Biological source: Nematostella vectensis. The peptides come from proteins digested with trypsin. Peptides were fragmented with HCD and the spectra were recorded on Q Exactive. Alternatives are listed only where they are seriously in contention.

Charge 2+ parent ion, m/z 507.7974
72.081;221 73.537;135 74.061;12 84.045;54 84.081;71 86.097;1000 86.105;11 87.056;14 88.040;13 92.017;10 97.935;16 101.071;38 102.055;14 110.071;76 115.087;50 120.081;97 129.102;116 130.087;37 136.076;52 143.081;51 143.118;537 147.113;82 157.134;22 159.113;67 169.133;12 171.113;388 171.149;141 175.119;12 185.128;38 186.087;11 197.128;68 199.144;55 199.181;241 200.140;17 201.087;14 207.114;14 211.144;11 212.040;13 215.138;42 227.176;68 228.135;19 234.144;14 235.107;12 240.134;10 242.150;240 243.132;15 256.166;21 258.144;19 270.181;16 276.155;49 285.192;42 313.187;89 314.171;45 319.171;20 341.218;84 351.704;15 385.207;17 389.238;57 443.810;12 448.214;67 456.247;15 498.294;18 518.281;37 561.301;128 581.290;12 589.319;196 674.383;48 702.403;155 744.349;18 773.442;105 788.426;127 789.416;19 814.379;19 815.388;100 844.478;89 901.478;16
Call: GLAAIAEIEK
How sure: almost certain, 99%
Alternatives: -
Mods: none
Calculated mass: 1013.5757 Da
Share of listed intensity explained: 63%
Cleavages seen: 8 of 9
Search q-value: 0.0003
Residues whose order the peaks leave open: G1-L2
Labelled peaks: 84.045 E-H2O immonium | 84.081 K-NH3 immonium | 86.097 L/I immonium | 102.055 E immonium | 115.087 int. AA-CO | 129.102 y1-H2O | 130.087 y1-NH3 | 143.081 int. AA | 143.118 a2 | 147.113 y1 | 157.134 int. LA-CO | 171.113 b2 | 185.128 int. LA | 201.087 int. AE | 215.138 int. EI-CO | 242.150 b3 | 243.132 int. EI | 256.166 int. LAA | 258.144 y2-H2O | 276.155 y2 | 285.192 a4 | 313.187 b4 | 314.171 int. IAE | 351.704 y6++ | 385.207 int. AIAE | 389.238 y3 | 518.281 y4 | 589.319 y5 | 702.403 y6 | 773.442 y7 | 844.478 y8